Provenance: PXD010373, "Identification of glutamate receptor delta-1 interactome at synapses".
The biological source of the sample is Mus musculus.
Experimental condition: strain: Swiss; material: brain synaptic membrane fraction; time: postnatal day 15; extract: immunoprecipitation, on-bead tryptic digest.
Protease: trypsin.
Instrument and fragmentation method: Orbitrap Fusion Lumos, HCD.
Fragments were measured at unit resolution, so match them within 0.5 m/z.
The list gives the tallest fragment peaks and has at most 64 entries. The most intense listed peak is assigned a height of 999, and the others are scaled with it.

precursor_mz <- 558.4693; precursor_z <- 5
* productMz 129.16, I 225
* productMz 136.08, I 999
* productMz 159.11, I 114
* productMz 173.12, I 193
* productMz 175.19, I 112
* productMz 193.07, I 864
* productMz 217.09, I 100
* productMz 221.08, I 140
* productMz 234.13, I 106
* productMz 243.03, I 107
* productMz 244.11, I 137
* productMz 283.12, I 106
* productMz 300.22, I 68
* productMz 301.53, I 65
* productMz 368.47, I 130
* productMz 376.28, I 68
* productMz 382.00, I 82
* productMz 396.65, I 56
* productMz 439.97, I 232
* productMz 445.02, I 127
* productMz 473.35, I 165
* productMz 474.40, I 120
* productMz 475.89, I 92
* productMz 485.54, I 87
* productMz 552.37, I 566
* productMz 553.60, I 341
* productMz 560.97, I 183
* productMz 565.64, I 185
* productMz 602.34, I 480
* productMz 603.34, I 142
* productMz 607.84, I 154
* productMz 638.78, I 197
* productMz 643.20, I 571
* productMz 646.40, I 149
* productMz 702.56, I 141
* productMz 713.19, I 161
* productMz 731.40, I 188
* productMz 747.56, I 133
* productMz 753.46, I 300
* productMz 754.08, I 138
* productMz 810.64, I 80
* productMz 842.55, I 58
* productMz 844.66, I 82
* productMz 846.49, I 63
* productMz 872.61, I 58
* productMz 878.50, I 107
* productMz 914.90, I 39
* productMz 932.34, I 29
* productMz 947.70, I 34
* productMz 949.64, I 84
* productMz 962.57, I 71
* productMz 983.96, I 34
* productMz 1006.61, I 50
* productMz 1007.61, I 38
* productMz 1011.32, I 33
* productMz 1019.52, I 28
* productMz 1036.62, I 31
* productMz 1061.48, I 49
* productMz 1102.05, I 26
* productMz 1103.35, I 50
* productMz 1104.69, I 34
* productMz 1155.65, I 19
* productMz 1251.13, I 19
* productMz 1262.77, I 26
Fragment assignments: {"175.19": "y1 +R", "473.35": "y4 +GLK", "602.34": "y5 +E", "731.40": "y6 +E", "878.50": "y7 +F", "439.97": "y7++", "949.64": "y8 +A", "1006.61": "y9 +G", "552.37": "y10++ +P", "560.97": "y14+++", "1061.48": "y18++", "753.46": "y19+++ +H", "221.08": "b2 +GY", "193.07": "a2", "136.08": "Imm-Y", "159.11": "Imm-W", "603.34": "y5 isotope", "1007.61": "y9 isotope"}
Leading candidate: GYYFHTENPFKDWPGAFEEGLKR
Probability: 0.99
Runners-up: none
Modified residues: none; Elemental formula: C132H178N32O36; Precursor mass error: +0.7 ppm; Matched intensity: 50%; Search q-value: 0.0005; Source protein: PEX5-related protein (Pex5l, Q8C437); Taxon: Mus musculus; Observed mass: 2787.310 Da